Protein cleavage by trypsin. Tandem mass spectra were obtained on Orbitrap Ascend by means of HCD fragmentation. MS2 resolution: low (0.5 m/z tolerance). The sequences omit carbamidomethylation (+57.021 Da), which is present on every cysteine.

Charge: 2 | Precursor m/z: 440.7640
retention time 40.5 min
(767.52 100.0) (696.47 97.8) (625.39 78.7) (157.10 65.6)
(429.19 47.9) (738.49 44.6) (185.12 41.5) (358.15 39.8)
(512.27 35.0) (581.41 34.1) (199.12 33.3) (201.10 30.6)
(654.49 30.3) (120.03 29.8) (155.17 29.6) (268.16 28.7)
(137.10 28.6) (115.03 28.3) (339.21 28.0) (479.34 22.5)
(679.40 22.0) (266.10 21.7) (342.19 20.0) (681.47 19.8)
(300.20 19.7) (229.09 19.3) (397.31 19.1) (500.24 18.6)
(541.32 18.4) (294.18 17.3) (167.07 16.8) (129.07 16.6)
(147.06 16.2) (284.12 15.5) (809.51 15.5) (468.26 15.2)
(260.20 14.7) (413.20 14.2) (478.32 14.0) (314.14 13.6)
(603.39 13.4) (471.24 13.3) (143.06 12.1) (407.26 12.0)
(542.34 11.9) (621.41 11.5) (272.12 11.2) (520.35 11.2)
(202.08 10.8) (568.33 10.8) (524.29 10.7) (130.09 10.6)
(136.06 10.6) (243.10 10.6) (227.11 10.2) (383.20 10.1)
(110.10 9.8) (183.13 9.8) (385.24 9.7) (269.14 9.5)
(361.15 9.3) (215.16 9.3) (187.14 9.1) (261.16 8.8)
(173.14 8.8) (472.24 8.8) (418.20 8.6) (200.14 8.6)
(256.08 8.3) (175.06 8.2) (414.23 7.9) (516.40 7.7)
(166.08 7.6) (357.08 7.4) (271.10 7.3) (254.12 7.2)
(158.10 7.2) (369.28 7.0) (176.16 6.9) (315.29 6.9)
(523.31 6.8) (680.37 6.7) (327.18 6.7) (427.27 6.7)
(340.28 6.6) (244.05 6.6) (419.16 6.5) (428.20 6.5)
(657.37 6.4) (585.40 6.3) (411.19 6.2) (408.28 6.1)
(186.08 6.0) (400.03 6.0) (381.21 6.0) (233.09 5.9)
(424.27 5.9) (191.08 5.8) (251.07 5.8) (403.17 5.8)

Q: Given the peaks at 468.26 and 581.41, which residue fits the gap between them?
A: The step is 113.15; leucine or isoleucine (L/I) has residue mass 113.08 and matches it.

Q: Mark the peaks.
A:
- 155.17: y1
- 157.10: a2
- 167.07: b2-H2O
- 185.12: b2
- 268.16: y2
- 272.12: a3
- 300.20: b3
- 339.21: y3
- 413.20: b4
- 468.26: y4
- 524.29: b5-H2O
- 581.41: y5
- 585.40: a6
- 679.40: y6-NH3
- 680.37: y6-NH3 isotope
- 696.47: y6
- 767.52: y7

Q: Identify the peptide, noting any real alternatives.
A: {"LADLEALK(+8.01)": "95%", "IADIEALK(+8.01)": "5%"}